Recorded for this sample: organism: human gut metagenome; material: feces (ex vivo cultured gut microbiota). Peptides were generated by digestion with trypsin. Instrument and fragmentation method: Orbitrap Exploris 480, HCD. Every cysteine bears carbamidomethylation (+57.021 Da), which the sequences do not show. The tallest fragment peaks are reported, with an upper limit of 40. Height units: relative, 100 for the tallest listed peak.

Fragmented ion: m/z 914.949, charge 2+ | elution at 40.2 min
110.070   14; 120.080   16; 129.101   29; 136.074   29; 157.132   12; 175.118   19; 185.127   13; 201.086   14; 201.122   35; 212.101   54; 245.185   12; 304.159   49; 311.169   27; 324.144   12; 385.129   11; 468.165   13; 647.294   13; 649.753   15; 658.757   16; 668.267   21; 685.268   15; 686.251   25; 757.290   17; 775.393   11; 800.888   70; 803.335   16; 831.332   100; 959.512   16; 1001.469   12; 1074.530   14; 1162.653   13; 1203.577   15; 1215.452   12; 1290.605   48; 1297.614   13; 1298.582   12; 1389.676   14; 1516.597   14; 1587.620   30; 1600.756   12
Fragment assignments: 175.118: y1 +R, 304.159: y2 +E, 647.294: y5 +DLD, 775.393: y6 +K, 959.512: y8 +AL, 1074.530: y9 +D, 1203.577: y10 +E, 1290.605: y11 +S, 1389.676: y12 +V, 1600.756: y14 +PN, 800.888: y14²⁺, 1297.614: b12, 201.122: a2, 311.169: PNV internal
Sequence: DIPNVSEDALKDLDER
Estimated probability: 99%
Calculated mass: 1827.8850 Da; Bonds covered: 11 of 15; Observed mass: 1827.883 Da; Order not fixed by the main ion series: D1-I2, P3-N4, A9-L10, L13-D14